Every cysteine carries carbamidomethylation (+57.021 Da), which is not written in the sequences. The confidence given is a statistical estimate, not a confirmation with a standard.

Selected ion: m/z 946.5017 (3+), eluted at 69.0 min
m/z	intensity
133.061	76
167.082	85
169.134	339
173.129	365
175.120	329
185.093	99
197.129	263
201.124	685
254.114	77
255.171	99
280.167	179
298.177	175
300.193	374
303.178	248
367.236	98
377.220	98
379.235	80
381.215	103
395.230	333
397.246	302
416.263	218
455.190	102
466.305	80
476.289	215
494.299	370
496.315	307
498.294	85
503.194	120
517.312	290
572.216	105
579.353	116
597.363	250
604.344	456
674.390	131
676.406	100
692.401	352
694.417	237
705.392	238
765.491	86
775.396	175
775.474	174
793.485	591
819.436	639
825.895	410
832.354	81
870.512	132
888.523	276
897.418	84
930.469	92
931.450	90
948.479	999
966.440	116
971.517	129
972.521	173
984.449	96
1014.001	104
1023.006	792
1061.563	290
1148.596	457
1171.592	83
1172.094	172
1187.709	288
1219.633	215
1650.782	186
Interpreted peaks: 175.120 y1+ +R; 303.178 y2+ +Q; 416.263 y3+ +L; 517.312 y4+ +T; 604.344 y5+ +S; 705.392 y6+ +T; 819.436 y7+ +N; 948.479 y8+ +E; 1061.563 y9+ +I; 1148.596 y10+ +S; 1219.633 y11+ +A; 1650.782 y15+; 825.895 y15++; 1023.006 y19++; 1171.592 y22++ +PSL; 201.124 b2+ +SL; 300.193 b3+ +V; 397.246 b4+ +P; 496.315 b5+ +V; 793.485 b8+ +PSL; 1187.709 b12+; 930.469 y8-H2O+; 931.450 y8-NH3+; 1014.001 y19-H2O++; 379.235 b4-H2O+; 775.474 b8-H2O+; 173.129 a2+; 765.491 a8+; 167.082 internal PS-H2O; 169.134 internal VP-CO; 185.093 internal PS; 197.129 internal VP; 280.167 internal PSL-H2O; 298.177 internal PSL; 381.215 internal PVPS; 395.230 internal PSLP; 494.299 internal PVPSL; 503.194 internal PSSCA; 1172.094 y22++ isotope
Leading candidate: SLVPVPSLPPSIPSSCASIENTSTLQR
Probability correct: 0.99
PTMs: only the fixed ones
Precursor mass error: +6.8 ppm
Explained intensity: 77%
Backbone bonds with an ion: 17 of 26
Source protein: PHD finger protein 12 (PHF12, Q96QT6)
Species: Homo sapiens

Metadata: Source organism: Homo sapiens. Sample conditions: strain: U2OS; material: cells; method: Q Exactive HF; fraction: F3. enzyme=trypsin. Fragmentation used: HCD.